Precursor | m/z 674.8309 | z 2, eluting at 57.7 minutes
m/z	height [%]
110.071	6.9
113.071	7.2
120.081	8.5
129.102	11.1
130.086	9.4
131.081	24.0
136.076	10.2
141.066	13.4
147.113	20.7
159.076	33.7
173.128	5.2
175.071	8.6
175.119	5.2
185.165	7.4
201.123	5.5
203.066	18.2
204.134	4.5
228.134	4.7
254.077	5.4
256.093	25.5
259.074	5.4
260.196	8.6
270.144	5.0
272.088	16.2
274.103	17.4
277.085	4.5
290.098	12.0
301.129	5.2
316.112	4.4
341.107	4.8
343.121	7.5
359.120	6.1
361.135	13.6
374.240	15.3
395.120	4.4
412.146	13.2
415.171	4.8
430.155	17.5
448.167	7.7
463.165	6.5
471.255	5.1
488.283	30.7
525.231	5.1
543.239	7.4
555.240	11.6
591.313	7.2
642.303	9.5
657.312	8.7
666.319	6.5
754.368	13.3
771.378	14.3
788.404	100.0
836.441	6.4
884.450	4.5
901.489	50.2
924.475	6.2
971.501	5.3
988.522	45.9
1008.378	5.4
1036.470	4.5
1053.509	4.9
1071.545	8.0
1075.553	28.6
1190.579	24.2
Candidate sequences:
1) ASDSSINWNNLK	0.99
Molecular formula: C57H89N17O21 | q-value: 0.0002 | Residues the ladder does not order: A1-S2, N7-W8
Labelled peaks:
- 147.11: y1
- 260.20: y2
- 374.24: y3
- 488.28: y4
- 788.40: y6
- 901.49: y7
- 988.52: y8
- 1075.55: y9
- 1190.58: y10
- 159.08: b2
- 274.10: b3
- 361.14: b4
- 448.17: b5
- 129.10: y1-H2O
- 130.09: y1-NH3
- 471.26: y4-NH3
- 771.38: y6-NH3
- 971.50: y8-NH3
- 141.07: b2-H2O
- 256.09: b3-H2O
- 343.12: b4-H2O
- 430.16: b5-H2O
- 543.24: b6-H2O
- 131.08: a2
- 666.32: precursor-NH3++
- 173.13: SI-CO internal
- 175.07: SS internal
- 201.12: SI internal
- 203.07: SD internal
- 228.13: IN internal
- 272.09: SDS-H2O internal
- 290.10: SDS internal
- 301.13: NW internal
- 415.17: NWN internal

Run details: The analysed material came from Rattus norvegicus. Sample details: strain: BXH6 recombinant inbred; material: liver; genotype: Tuft1 nonsense mutant. Cleavage enzyme: trypsin. MS instrument: Orbitrap Exploris 480 | fragmentation: HCD.